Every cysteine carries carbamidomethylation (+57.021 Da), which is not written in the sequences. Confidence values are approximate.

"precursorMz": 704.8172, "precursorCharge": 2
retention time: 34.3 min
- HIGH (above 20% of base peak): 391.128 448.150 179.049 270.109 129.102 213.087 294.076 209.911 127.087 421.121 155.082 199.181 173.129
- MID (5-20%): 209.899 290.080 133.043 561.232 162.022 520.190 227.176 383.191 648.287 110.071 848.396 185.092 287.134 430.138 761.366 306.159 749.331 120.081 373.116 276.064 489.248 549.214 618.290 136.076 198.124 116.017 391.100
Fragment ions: int GP-CO at 127.087, C(cam) immonium at 133.043, int GP at 155.082, a2 at 173.129, y1 at 179.049, int PD-CO at 185.092, int PD at 213.087, int GPD at 270.109, y2-H2O at 276.064, int CE at 290.080, y2 at 294.076, y3-H2O at 373.116, int LGPD at 383.191, y3 at 391.128, int CEM at 421.121, y4-H2O at 430.138, y4 at 448.150, b4 at 489.248, int CEMV at 520.190, int KCEM at 549.214, y5 at 561.232, b5 at 618.290, b6 at 749.331, b7 at 848.396
Peptide call: SLKCEMVLGPDC
Conf.: firm
Other possibilities: none found
PTMs: only the fixed ones; Chemical formula: C57H97N15O20S3; Calculated mass: 1407.6196 Da; Precursor mass error: +0.1 ppm; Bond coverage: 8 of 11; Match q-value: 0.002; Neutral mass: 1407.620 Da; Residues the ladder does not order: S1-C4

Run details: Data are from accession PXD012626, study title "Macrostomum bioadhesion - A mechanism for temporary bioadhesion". This one is from Macrostomum lignano. Footprint, tail tissue or PNA pull-down proteins reduced (DTT), alkylated (iodoacetamide), digested with trypsin, chymotrypsin, V8, LysC or LysN, ZipTip C18 cleanup; nano-HPLC C18 column coupled to Q Exactive. The sample: strain: DV1. Enzymatic digestion was performed using trypsin. Acquisition: HCD on Q Exactive.